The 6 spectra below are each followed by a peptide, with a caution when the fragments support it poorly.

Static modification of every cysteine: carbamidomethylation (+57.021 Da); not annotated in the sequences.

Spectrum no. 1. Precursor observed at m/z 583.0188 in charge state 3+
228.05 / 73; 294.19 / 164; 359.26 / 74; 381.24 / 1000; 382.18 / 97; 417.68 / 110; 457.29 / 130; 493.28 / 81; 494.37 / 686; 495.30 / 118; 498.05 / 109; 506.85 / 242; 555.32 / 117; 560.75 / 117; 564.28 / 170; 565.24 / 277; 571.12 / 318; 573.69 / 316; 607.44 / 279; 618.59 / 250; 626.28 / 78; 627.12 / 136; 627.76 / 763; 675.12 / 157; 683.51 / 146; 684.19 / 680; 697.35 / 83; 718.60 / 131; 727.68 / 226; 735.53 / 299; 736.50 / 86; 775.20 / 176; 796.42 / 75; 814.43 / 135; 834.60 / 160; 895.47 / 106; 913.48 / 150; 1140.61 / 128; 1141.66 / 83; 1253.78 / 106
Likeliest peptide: LNTEVASVVVQLLSIR(+6) (very high, 99%)
Mods: a heavy SILAC label on R16
Monoisotopic mass: 1746.0347 Da
Precursor mass error: -0.1 ppm
Precursor neutral mass: 1746.035 Da
Explained peaks: 228.05 = b2; 294.19 = y2; 359.26 = y6-H2O(2+); 381.24 = y3; 382.18 = y3 iso1; 417.68 = y7(2+); 457.29 = b9(2+); 494.37 = y4; 495.30 = y4 iso1; 498.05 = b10-H2O(2+); 506.85 = b10(2+); 560.75 = y10(2+); 571.12 = b11(2+); 607.44 = y5; 618.59 = b12-H2O(2+); 627.76 = b12(2+); 675.12 = b13-H2O(2+); 684.19 = b13(2+); 697.35 = b7-H2O; 718.60 = b14-H2O(2+); 727.68 = b14(2+); 735.53 = y6; 736.50 = y6 iso1; 775.20 = b15-H2O(2+); 796.42 = b8-H2O; 814.43 = b8; 834.60 = y7; 895.47 = b9-H2O; 913.48 = b9; 1140.61 = b11; 1141.66 = b11 iso1; 1253.78 = b12

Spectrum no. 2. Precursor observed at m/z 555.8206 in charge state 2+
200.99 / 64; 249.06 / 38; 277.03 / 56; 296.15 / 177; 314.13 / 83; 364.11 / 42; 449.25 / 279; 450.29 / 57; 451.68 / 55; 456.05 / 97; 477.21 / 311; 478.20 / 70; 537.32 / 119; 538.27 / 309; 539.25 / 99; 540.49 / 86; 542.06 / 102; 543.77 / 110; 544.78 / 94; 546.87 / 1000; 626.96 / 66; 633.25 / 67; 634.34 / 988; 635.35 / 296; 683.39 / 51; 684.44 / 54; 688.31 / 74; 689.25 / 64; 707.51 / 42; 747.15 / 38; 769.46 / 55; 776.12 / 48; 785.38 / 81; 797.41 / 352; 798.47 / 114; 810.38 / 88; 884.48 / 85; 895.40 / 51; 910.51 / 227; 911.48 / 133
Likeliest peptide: LSLYPGDTIK(+4) (moderate, 80%) / none of these (very low, 20%)
Precursor neutral mass: 1109.627 Da
Explained peaks: 200.99 = b2; 296.15 = b3-H2O; 314.13 = b3; 449.25 = a4; 456.05 = y8(2+); 477.21 = b4; 478.20 = b4 iso1; 537.32 = y5; 546.87 = precursor-H2O(2+); 634.34 = y6; 635.35 = y6 iso1; 797.41 = y7; 798.47 = y7 iso1; 910.51 = y8; 911.48 = y8 iso1

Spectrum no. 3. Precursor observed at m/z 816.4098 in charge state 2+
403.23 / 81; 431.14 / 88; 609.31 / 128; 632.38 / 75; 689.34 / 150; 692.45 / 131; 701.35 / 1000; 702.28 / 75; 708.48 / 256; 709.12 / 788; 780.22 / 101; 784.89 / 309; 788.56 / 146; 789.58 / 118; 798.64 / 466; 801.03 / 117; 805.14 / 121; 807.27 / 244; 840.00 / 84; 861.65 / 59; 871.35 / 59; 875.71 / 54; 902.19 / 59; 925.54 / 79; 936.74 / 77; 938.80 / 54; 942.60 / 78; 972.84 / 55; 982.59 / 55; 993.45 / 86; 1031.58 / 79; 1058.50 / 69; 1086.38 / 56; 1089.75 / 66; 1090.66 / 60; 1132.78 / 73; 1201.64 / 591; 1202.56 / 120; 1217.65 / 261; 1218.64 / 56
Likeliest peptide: TVDALTGWVGSSNYR(+6) (moderate, 80%) / none of these (very low, 20%)
Precursor neutral mass: 1630.805 Da
Explained peaks: 632.38 = y5; 689.34 = y6; 788.56 = y7; 807.27 = precursor-H2O(2+); 925.54 = b9-H2O; 982.59 = b10-H2O; 1031.58 = y9; 1132.78 = y10

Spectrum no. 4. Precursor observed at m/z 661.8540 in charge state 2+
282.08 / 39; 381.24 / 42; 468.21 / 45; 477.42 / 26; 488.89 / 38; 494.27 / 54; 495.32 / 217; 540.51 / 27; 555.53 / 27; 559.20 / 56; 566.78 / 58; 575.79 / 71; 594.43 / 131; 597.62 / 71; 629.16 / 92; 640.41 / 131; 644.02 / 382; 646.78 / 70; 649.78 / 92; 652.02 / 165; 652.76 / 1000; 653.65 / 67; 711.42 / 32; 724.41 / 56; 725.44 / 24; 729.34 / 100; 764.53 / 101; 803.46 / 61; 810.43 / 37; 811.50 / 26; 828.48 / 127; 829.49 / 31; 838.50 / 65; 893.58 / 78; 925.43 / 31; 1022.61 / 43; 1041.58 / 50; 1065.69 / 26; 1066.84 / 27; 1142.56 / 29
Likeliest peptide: ATQEEVAVNVTR(+6) (very high, 99%)
Mods: a heavy SILAC label on R12
Monoisotopic mass: 1321.6933 Da
Precursor mass error: +0.1 ppm
Precursor neutral mass: 1321.693 Da
Explained peaks: 381.24 = y3; 477.42 = y4-H2O; 495.32 = y4; 559.20 = b5; 575.79 = y10(2+); 594.43 = y5; 640.41 = b6-H2O; 652.76 = precursor-H2O(2+); 711.42 = b7-H2O; 729.34 = b7; 764.53 = y7; 810.43 = b8-H2O; 828.48 = b8; 829.49 = b8 iso1; 893.58 = y8; 925.43 = b9-NH3; 1022.61 = y9; 1041.58 = b10; 1142.56 = b11

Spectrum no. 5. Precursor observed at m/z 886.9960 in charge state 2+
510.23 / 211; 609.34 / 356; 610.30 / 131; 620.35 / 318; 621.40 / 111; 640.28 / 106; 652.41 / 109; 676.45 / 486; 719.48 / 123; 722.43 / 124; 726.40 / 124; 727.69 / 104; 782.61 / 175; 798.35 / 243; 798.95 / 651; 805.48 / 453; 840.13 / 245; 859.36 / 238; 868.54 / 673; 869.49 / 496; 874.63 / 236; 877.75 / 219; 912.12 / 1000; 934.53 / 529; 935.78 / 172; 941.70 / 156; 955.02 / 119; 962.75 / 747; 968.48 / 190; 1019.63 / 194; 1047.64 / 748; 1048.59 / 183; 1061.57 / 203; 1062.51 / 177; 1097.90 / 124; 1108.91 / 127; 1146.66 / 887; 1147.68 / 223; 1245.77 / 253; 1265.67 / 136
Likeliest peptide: VSVNGAVVLEEPVGELR(+6) (high, 90%)
Mods: a heavy SILAC label on R17
Monoisotopic mass: 1771.9775 Da
Precursor mass error: -0.1 ppm
Precursor neutral mass: 1771.977 Da
Explained peaks: 510.23 = b6-H2O; 609.34 = b7-H2O; 676.45 = y6; 726.40 = b8; 805.48 = y7; 934.53 = y8; 968.48 = b10; 1047.64 = y9; 1048.59 = y9 iso1; 1146.66 = y10; 1147.68 = y10 iso1; 1245.77 = y11

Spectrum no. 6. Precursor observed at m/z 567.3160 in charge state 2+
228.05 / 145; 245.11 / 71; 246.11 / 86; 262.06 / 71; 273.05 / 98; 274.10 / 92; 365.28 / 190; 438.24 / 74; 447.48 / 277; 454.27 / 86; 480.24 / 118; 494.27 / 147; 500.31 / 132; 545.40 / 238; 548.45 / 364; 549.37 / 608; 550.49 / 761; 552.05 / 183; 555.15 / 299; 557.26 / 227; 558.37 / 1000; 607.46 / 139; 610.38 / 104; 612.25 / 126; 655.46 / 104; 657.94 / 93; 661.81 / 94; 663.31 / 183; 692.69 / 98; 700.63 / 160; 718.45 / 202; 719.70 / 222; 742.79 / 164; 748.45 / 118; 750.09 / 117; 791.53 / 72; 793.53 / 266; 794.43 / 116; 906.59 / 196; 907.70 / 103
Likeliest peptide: LNIWDVGGQK(+4) (low, 40%) / none of these (low, 60%)
Precursor neutral mass: 1132.617 Da
Explained peaks: 228.05 = b2; 262.06 = y2-NH3; 558.37 = precursor-H2O(2+); 607.46 = y6; 793.53 = y7; 794.43 = y7 iso1; 906.59 = y8; 907.70 = y8 iso1

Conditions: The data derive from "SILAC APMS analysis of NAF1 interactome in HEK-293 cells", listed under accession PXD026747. Biological source: Homo sapiens. Affinity purification of GFP-tagged H/ACA RNP proteins (NAF1, NHP2, GAR1) from inducible HEK293 cells with SILAC labelling against control cells without the tagged protein. The aim is to map the interactome and the assembly intermediates of box H/ACA RNPs. Proteins were subjected to digestion with trypsin. Mass spectrometer: LTQ Orbitrap Elite. Fragment m/z values are accurate only to about 0.5.